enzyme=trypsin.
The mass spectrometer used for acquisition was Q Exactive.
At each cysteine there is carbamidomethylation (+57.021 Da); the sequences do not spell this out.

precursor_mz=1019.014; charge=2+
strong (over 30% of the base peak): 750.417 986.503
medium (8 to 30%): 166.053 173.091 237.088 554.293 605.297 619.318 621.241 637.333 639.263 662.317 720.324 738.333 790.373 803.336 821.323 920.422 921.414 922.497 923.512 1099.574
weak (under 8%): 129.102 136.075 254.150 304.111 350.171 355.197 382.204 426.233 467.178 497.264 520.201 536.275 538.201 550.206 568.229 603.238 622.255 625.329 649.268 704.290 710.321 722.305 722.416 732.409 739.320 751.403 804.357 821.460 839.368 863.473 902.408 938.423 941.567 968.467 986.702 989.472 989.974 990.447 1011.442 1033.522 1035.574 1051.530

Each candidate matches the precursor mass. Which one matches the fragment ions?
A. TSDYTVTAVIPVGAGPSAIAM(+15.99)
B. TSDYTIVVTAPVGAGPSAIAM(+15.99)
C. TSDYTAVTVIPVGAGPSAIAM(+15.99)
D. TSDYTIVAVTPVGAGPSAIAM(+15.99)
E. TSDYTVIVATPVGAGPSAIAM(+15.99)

C
Matched ions (b and y): 13 for A, 11 for B, 15 for C, 11 for D and 11 for E.

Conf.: 99%
Fragment annotation: [(136.075, "Y immonium"), (166.053, "y1"), (173.091, "y2-CH4SO"), (237.088, "y2"), (254.150, "PVG internal"), (304.111, "b3"), (350.171, "y3"), (467.178, "b4"), (550.206, "b5-H2O"), (568.229, "b5"), (605.297, "y6"), (621.241, "b6-H2O"), (639.263, "b6"), (662.317, "y7"), (720.324, "b7-H2O"), (738.333, "b7"), (790.373, "y9"), (839.368, "b8"), (920.422, "b9-H2O"), (922.497, "y11-CH4SO"), (986.503, "y11"), (1033.522, "b10-H2O"), (1051.530, "b10"), (1099.574, "y12")]